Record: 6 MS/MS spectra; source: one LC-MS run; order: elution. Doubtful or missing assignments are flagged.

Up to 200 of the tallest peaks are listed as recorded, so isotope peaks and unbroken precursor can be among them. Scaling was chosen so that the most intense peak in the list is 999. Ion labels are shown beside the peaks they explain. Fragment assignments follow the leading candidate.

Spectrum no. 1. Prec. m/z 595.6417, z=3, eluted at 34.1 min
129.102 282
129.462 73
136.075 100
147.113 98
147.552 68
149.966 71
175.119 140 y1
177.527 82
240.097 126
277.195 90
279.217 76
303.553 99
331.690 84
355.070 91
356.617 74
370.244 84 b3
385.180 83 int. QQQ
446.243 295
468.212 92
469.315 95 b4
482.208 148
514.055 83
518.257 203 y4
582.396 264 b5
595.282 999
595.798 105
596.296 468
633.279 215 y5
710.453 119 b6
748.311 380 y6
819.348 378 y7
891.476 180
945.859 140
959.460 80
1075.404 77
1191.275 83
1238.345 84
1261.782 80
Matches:
1) KIQVLQQQADDAE(+14.02)ER (prob. 45%)
2) KIQVLQQQADDAEE(+14.02)R (prob. 45%)
The fragments leave the site open.
Measured neutral mass: 1783.903 Da

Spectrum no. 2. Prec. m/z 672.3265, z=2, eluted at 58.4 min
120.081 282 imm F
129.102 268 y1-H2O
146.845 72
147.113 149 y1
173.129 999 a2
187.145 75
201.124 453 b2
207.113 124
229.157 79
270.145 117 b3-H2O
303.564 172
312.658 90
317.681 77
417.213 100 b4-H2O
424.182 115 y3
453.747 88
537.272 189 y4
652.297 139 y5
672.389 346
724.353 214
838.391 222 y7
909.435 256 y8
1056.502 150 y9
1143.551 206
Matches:
1) SLSFASVDLM(+31.99)NK (prob. 85%)
2) other (prob. 15%)
Modified residues: dioxidation on M10
Calculated mass: 1342.6439 Da
Error: -4.0 ppm
Cleavages seen: 8 of 11
Measured neutral mass: 1342.638 Da

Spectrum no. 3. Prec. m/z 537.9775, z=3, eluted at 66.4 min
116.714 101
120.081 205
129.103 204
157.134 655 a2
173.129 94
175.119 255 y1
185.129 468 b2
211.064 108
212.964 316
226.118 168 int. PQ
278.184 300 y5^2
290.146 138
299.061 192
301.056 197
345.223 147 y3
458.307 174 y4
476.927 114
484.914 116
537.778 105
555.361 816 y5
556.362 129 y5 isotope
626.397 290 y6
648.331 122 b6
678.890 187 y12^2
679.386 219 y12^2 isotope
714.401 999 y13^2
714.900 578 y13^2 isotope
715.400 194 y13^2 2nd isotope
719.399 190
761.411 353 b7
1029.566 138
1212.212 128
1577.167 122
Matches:
1) ALAQEILPQAPIAVR with a sodium ion in place of a proton (+21.982 Da) (unlocalised) (prob. 90%)
Measured neutral mass: 1610.911 Da

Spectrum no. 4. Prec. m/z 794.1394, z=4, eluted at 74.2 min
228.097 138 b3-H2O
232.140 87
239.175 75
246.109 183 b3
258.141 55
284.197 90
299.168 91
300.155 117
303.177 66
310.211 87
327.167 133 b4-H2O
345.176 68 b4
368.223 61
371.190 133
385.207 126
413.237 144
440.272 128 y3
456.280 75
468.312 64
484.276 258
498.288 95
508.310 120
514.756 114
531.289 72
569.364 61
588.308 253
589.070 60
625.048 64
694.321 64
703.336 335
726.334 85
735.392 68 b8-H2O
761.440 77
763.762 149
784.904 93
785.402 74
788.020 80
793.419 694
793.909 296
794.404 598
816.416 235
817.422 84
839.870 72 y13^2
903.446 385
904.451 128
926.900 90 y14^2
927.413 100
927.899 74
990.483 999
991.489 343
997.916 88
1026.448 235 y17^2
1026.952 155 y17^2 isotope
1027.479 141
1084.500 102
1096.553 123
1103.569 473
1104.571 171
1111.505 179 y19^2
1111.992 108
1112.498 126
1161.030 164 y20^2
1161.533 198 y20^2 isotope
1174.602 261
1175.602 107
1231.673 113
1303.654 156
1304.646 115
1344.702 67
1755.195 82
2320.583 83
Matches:
1) SGTVPTPLVVGLGAAC(+71.04)EVAQQEM(+15.99)EYDHKR isolated at M+1 (prob. 90%)
Modified residues: propionamide on C16 and oxidation on M23
Calculated mass: 3171.5329 Da
Cleavages seen: 8 of 28
Measured neutral mass: 3172.528 Da (M+1 peak)

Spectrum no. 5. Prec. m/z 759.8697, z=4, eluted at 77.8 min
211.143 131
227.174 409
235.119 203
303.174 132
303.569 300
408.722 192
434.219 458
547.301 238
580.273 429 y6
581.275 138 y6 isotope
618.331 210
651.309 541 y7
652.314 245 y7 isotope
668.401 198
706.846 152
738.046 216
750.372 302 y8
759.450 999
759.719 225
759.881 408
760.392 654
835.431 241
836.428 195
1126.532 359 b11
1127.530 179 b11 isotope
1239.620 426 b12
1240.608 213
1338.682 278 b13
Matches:
1) VSMELGGHAPFIVFDSANVDQAVAGAM(+15.99)ASK isolated at M+1 (prob. 50%)
2) VSMELGGHAPFIVFDSAN(+0.98)VDQAVAGAM(+15.99)ASK (prob. 5%)
3) other (prob. 45%)
The 1 Da shift has two readings: isotope or deamidation.
Measured neutral mass: 3035.450 Da (M+1 peak)

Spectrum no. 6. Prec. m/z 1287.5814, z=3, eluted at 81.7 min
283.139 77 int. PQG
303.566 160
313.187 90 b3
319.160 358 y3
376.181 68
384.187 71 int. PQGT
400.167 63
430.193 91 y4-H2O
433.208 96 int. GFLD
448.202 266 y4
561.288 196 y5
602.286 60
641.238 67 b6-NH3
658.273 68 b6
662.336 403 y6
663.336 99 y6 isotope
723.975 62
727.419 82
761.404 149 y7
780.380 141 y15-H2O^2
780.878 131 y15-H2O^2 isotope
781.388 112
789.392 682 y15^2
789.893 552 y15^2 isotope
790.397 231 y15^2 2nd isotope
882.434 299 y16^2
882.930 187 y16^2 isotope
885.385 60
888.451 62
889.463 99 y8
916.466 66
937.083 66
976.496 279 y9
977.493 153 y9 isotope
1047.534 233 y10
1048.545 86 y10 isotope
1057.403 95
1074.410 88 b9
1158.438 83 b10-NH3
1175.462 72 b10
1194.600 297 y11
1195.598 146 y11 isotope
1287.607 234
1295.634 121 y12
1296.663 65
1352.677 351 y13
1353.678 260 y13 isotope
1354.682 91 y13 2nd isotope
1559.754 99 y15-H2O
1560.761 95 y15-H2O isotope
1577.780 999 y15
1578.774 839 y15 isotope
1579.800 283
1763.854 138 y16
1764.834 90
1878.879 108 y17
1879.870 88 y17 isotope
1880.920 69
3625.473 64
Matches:
1) QAIDDDC(+71.04)NQTGQMTAGFLDWPQGTFASQVTLEGDK isolated at M+2 (prob. 98%)
Modified residues: propionamide on C7
Calculated mass: 3857.7149 Da
Cleavages seen: 18 of 34
Measured neutral mass: 3859.722 Da (M+2 peak)

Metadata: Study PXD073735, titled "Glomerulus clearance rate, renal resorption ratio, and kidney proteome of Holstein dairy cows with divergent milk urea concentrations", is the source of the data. Taxonomy: Bos taurus. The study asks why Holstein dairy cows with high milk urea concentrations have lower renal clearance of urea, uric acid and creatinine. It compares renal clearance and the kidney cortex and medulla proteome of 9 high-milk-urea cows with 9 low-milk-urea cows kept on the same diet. Sample details: strain: German Holstein; material: kidney cortex and medulla; medium: total mixed ration, 15% crude protein. Protease used: trypsin. For these measurements the instrument was Q Exactive HF.